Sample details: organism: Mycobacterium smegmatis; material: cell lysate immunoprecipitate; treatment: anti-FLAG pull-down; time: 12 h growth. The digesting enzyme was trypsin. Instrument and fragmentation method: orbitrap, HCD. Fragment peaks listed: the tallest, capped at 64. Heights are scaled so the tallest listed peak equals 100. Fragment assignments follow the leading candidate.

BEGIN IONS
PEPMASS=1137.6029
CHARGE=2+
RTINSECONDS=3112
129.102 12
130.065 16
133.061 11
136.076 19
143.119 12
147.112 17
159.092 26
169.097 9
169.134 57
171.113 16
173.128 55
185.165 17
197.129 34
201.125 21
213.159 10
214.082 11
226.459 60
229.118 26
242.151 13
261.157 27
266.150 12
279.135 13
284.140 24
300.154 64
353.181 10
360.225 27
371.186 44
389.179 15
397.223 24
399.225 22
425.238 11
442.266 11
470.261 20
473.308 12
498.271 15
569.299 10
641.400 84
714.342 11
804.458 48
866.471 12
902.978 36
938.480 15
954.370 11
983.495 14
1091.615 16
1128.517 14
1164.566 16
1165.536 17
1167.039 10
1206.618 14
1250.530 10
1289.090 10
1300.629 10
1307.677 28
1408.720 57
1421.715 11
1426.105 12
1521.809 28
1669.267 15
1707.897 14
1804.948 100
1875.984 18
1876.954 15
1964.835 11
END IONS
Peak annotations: 129.102 y(1)-H2O; 136.076 Y immonium; 143.119 int. AV-CO; 147.112 y(1); 159.092 W immonium; 169.097 int. AP; 171.113 int. AV; 185.165 int. IV-CO; 201.125 a(2); 213.159 int. IV; 229.118 b(2); 242.151 int. AVA; 261.157 y(2); 284.140 int. PW; 300.154 b(3); 360.225 y(3); 397.223 int. PWL; 399.225 b(4); 442.266 a(5); 470.261 b(5); 473.308 y(4); 498.271 int. PWLT; 641.400 y(6); 714.342 int. PWLTTD; 804.458 y(7); 866.471 b(8); 902.978 y(16)^2; 938.480 y(17)^2; 1091.615 y(10); 1206.618 y(11); 1307.677 y(12); 1408.720 y(13); 1521.809 y(14); 1707.897 y(15); 1804.948 y(16); 1875.984 y(17)
Best match: VEAVAPWLTTDTSVYPAIVNK
ID confidence: 99%
Formula: C105H164N24O32
Monoisotopic mass: 2273.1943 Da
Precursor error: -1.4 ppm
Explained intensity: 63%
Bond coverage: 16 of 20
Measured neutral mass: 2273.191 Da
Residues the ladder does not order: V1-E2, T12-V14, P16-A17